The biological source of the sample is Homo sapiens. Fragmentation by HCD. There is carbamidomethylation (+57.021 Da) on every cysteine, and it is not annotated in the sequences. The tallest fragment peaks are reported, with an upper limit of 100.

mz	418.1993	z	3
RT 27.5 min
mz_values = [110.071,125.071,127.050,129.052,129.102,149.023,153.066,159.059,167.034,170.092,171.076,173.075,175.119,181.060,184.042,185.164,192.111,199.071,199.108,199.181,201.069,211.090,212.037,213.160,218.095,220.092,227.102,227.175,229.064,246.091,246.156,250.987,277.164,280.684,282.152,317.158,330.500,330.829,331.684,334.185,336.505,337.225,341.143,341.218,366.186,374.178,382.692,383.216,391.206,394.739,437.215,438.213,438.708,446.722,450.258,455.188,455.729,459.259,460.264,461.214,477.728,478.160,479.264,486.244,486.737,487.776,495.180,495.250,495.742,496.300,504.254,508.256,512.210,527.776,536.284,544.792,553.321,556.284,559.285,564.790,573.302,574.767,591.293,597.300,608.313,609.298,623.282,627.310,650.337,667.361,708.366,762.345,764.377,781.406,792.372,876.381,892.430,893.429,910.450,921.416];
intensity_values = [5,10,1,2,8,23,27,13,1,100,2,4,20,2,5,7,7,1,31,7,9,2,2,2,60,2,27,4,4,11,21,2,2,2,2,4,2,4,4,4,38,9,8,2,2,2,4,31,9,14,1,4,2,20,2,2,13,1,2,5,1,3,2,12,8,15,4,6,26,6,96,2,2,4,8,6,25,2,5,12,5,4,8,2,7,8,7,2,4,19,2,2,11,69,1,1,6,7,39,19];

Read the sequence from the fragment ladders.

Precursor: m/z 418.1993; charge: 3+; neutral mass: 1251.576 Da.

The y series goes from the C-terminus, and its starting value is water plus a proton (19.018):
y1 175.119: +156.101 = R
y2 246.156: +71.037 = A
y3 383.216: +137.060 = H
y4 496.300: +113.084 = L/I
y5 553.321: +57.021 = G
y6 667.361: +114.040 = N
y7 781.406: +114.045 = N
y8 910.450: +129.044 = E
From: last y ion; to: whole peptide (MH+); difference: 342.13 = a gap (residues unknown)

From these steps alone: [342.13 Da]ENNGLHAR. I and L are not distinguished.

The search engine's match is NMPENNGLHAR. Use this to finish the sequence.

- NMP: calculated 342.136, observed 342.13
Whole peptide: calculated 1251.578 Da, measured 1251.576.

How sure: 0.99
Identified fragments:
Imm-H: 110.071
y(1): 175.119
y(3)++: 192.111
PE-CO internal: 199.108
a(2): 218.095
PE internal: 227.102
b(2)-NH3: 229.064
b(2): 246.091
y(2): 246.156
y(5)++: 277.164
y(6)++: 334.185
y(9)+++: 336.505
PEN internal: 341.143
y(3)-NH3: 366.186
y(7)-NH3++: 382.692
y(3): 383.216
y(7)++: 391.206
y(8)-H2O++: 446.722
PENN internal: 455.188
y(8)++: 455.729
y(9)-H2O++: 495.250
y(9)-NH3++: 495.742
y(4): 496.300
y(9)++: 504.254
PENNG internal: 512.210
y(5): 553.321
y(6)-NH3: 650.337
y(6): 667.361
y(7)-NH3: 764.377
y(7): 781.406
y(8)-H2O: 892.430
y(8)-NH3: 893.429
y(8): 910.450